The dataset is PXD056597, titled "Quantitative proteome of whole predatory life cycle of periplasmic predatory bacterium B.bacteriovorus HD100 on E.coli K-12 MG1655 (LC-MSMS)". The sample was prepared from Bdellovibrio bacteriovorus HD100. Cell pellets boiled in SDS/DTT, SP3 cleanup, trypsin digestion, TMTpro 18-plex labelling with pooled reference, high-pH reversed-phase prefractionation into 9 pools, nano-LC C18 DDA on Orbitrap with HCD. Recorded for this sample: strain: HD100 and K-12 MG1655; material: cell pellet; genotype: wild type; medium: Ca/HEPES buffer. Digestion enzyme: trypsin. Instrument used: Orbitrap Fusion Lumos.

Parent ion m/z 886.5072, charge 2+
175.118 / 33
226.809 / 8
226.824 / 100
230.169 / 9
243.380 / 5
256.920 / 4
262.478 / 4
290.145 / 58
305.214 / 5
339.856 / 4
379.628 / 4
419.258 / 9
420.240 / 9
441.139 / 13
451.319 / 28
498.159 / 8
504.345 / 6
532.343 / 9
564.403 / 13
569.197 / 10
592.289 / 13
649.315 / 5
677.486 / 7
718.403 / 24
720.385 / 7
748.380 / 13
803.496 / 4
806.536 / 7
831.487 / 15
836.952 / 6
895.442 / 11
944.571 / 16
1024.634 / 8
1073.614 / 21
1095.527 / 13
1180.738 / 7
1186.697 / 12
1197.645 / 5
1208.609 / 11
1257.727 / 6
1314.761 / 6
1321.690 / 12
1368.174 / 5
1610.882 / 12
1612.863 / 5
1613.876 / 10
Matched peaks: 451.319 is y1 +K[TMTpro]; 564.403 is y2 +L; 677.486 is y3 +L; 806.536 is y4 +E; 1024.634 is y6 +FA; 420.240 is b1 +[TMTpro]-D; 592.289 is b3 +GD; 649.315 is b4 +G; 748.380 is b5 +V; 895.442 is b6 +F; 1095.527 is b8 +AE; 1208.609 is b9 +L; 1321.690 is b10 +L; 720.385 is a5; 305.214 is whole tag
Best hit: [TMTpro]-DGDGVFAELLK[TMTpro]
Match probability: 99%
Other contenders: none in contention
Elemental formula: C68[13C]14H132N14[15N]4O24; Precursor error: -0.8 ppm; Intensity explained: 27%; Bonds covered: 9 of 10; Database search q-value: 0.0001; Source protein: Putative Purine nucleoside phosphorylase (Bd0140, Q6MRE7)